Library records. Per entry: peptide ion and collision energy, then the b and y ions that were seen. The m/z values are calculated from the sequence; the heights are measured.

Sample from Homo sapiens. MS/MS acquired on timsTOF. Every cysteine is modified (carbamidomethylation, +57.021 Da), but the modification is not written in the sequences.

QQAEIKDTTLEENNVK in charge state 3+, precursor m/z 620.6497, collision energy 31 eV
246.181 31 y2
603.310 100 y5
629.320 58 b11 2+
698.383 34 b6
732.352 71 y6
766.894 35 y13 2+
802.412 37 y14 2+
845.436 27 y7
866.442 24 y15 2+
946.484 42 y8
1162.559 17 y10

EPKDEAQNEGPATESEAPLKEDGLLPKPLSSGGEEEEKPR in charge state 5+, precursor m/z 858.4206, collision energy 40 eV
272.172 48 y2
394.201 98 y6 2+
400.267 69 y3
521.228 60 b9 2+
529.309 29 y4
599.267 100 b5
602.776 76 y11 2+
658.352 38 y5
707.844 66 y13 2+
748.829 60 b14 2+
787.394 49 y6
798.363 37 b7
820.418 61 y15 2+
876.960 66 y16 2+
892.384 47 b17 2+
912.406 74 b8
933.502 47 y17 2+
973.458 32 y8
1019.526 64 y19 2+
1030.480 50 y9
1041.448 37 b9
1098.470 55 b10
1117.512 66 y10
1148.095 64 y21 2+
1204.544 26 y11
1212.046 22 b23 2+
1253.163 20 y23 2+
1266.560 16 b12
1317.628 40 y12
1437.704 26 b27 2+

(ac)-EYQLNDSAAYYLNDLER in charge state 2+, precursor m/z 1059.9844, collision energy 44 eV
304.162 52 y2
335.124 34 b2
417.246 40 y3
463.182 39 b3
532.273 67 y4
576.266 36 b4
646.315 29 y5
690.309 60 b5
759.400 100 y6
805.336 31 b6
892.368 26 b7
922.463 47 y7
963.405 15 b8
1034.443 70 b9
1085.526 30 y8
1156.563 52 y9
1197.506 27 b10
1227.600 30 y10
1314.632 32 y11
1360.569 18 b11
1429.659 48 y12
1473.653 33 b12
1543.702 28 y13
1656.786 32 y14

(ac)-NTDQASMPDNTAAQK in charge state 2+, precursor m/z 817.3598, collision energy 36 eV
258.108 31 b2
346.208 24 y3
373.135 65 b3
417.246 45 y4
501.194 36 b4
572.231 100 b5
632.336 39 y6
659.263 34 b6
790.304 19 b7
844.416 95 y8
975.456 22 y9
1062.488 33 y10
1133.526 30 y11
1261.584 17 y12
1376.611 24 y13